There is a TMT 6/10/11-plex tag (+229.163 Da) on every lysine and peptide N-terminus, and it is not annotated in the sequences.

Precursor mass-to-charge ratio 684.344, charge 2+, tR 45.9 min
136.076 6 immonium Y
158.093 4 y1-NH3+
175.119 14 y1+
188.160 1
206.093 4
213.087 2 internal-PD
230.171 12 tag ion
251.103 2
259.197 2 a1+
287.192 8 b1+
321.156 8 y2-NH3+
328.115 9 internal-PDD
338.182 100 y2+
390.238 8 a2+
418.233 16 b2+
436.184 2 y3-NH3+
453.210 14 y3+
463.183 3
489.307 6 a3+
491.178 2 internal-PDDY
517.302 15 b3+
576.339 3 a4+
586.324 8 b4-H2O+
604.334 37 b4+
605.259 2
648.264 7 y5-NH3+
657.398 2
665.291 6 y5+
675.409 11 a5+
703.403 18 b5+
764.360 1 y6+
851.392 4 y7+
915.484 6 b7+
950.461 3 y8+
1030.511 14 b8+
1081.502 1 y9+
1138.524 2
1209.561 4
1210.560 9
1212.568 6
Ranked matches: {"GMVSVPDDYR": "99%"}
Mods: only the fixed ones
Elemental formula: C56[13C]4H95N14[15N]O19S
Calculated monoisotopic mass: 1366.6754 Da
Bond coverage: 8 of 9
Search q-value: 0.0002
Neutral mass: 1366.673 Da

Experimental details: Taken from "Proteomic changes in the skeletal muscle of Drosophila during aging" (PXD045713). Sample organism: Drosophila melanogaster. Experimental condition: run type: fraction series; strain: w1118; material: thorax (skeletal muscle), male; mixed conditions: age 1 week and 8 weeks; fraction: 14. The digesting enzyme was trypsin. Run on Orbitrap Fusion, fragmented with HCD.